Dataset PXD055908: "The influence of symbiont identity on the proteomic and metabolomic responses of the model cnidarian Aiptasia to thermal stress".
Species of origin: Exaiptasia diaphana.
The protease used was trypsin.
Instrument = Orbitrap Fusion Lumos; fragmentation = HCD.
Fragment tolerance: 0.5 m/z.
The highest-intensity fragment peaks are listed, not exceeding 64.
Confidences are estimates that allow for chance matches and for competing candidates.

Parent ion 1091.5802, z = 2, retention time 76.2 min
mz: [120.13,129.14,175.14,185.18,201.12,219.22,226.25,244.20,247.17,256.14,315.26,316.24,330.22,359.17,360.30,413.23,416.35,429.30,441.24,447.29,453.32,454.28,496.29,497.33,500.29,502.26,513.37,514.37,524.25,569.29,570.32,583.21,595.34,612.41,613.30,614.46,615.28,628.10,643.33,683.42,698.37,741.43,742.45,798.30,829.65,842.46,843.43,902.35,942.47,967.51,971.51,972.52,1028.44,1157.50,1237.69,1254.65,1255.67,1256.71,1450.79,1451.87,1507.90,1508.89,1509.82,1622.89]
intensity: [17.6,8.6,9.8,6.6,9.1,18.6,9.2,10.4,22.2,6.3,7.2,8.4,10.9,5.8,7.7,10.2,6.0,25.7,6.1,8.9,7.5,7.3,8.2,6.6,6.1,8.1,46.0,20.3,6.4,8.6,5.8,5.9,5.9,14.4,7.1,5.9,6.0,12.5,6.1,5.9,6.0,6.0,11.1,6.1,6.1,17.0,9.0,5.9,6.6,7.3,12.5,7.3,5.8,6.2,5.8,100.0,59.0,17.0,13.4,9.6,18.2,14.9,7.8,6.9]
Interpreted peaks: y1 +R 175.14, y3 +AI 359.17, y4 +G 416.35, y5 +P 513.37, y6 +V 612.41, y7 +E 741.43, y8 +T 842.46, y9 +E 971.51, y10 +W 1157.50, y11 +P 1254.65, y11²⁺ 628.10, y13 +PV 1450.79, y14 +G 1507.90, y15 +D 1622.89, b2 +FV 247.17, b3 +I 360.30, b4 +S 447.29, b8 829.65, y5-NH3 496.29, y6-NH3 595.34, y11-NH3 1237.69, b4-H2O 429.30, a2 219.22, y5+i 514.37, y6+i 613.30, y8+i 843.43, y9+i 972.52, y11+i 1255.67, y13+i 1451.87, y14+i 1508.89
Plausible peptides:
- FVISLDGPVPWETEVPGAIR (confidence 99%)
Calculated mass: 2181.1470 Da; Precursor mass error: -0.5 ppm; Cleavages seen: 17 of 19; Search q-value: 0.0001; Protein match: Protein OSCP1 (A0A913WU69); Location: 188-207; Stretches of unproven order: F1-V2, A18-I19